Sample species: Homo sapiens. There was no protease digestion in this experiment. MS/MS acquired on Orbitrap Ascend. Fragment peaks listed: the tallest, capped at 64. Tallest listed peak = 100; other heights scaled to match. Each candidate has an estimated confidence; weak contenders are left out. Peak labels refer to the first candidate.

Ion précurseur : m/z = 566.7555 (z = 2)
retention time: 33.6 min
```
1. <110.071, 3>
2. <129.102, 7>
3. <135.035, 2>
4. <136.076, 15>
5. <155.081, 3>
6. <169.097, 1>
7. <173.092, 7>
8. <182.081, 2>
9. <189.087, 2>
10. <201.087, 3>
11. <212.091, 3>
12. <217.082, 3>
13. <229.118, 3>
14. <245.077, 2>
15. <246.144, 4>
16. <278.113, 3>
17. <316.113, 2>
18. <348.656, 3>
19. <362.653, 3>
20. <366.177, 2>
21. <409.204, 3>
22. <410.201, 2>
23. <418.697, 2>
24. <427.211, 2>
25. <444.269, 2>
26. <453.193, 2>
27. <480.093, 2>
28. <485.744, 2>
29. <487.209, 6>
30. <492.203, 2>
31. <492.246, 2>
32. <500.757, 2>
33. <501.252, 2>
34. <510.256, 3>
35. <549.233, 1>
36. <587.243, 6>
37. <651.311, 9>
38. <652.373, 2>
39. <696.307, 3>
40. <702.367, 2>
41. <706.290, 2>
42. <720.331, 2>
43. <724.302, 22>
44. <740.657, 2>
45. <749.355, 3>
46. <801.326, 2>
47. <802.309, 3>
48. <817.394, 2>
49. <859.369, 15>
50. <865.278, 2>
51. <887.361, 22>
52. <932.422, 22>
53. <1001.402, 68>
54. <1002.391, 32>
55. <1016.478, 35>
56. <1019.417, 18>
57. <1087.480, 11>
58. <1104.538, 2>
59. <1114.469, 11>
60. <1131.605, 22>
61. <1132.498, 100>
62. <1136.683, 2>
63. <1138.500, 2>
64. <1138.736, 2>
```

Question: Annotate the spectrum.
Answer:
- 246.144: y2
- 409.204: y3
- 702.367: y5
- 817.394: y6
- 932.422: y7
- 201.087: b2
- 316.113: b3
- 587.243: b5
- 724.302: b6
- 362.653: b6++
- 887.361: b7
- 1001.402: b8
- 229.118: y2-NH3
- 706.290: b6-H2O
- 492.203: b8-H2O++
- 173.092: a2
- 696.307: a6
- 859.369: a7
- 1132.498: prec
- 110.071: Imm-H
- 136.076: Imm-Y

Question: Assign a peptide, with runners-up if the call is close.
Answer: AEDDRHYNI, probability 99%

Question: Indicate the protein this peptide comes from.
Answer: Ubiquitin thioesterase otulin (OTULIN, Q96BN8), residues 334 to 342.

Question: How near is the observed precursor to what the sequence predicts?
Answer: Expected m/z 566.7545; deviation +1.7 ppm.

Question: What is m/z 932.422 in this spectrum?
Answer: That's y7 at m/z 932.422, in other words the last 7 residues (DDRHYNI), charge 1+.